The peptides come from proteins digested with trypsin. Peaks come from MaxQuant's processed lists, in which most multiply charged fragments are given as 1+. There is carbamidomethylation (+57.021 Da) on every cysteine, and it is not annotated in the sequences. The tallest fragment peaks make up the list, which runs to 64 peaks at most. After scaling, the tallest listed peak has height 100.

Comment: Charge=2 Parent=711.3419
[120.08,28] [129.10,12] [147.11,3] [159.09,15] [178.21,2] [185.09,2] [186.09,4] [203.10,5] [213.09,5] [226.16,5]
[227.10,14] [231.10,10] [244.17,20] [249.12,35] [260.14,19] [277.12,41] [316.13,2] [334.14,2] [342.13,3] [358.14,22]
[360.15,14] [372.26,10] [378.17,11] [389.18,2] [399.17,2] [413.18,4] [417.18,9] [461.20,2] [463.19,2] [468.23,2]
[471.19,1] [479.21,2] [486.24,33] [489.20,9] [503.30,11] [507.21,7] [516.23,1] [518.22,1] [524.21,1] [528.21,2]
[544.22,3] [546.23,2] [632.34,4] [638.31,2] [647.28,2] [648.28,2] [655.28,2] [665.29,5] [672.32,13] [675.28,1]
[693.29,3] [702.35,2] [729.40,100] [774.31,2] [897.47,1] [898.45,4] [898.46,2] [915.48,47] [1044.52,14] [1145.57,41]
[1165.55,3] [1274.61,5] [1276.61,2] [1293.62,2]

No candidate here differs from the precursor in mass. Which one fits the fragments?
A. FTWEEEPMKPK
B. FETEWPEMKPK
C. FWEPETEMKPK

Which one? B, FETEWPEMKPK. Totals of matched b and y ions: 8 for A, 14 for B and 7 for C.

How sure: 0.99
Matched peaks: 147.11 -> y1+; 244.17 -> y2+; 372.26 -> y3+; 503.30 -> y4+; 632.34 -> y5+; 729.40 -> y6+; 915.48 -> y7+; 1044.52 -> y8+; 1145.57 -> y9+; 1274.61 -> y10+; 277.12 -> b2+; 378.17 -> b3+; 507.21 -> b4+; 693.29 -> b5+; 129.10 -> y1-H2O+; 226.16 -> y2-H2O+; 897.47 -> y7-H2O+; 898.45 -> y7-NH3+; 360.15 -> b3-H2O+; 489.20 -> b4-H2O+; 675.28 -> b5-H2O+; 249.12 -> a2+; 479.21 -> a4+; 665.29 -> a5+; 203.10 -> internal-ET-CO; 213.09 -> internal-ET-H2O; 227.10 -> internal-PE; 231.10 -> internal-ET; 260.14 -> internal-MK; 316.13 -> internal-EW; 358.14 -> internal-PEM; 389.18 -> internal-EMK; 399.17 -> internal-TEW-H2O; 413.18 -> internal-EWP; 417.18 -> internal-TEW; 486.24 -> internal-PEMK; 544.22 -> internal-WPEM; 120.08 -> imm(F); 159.09 -> imm(W)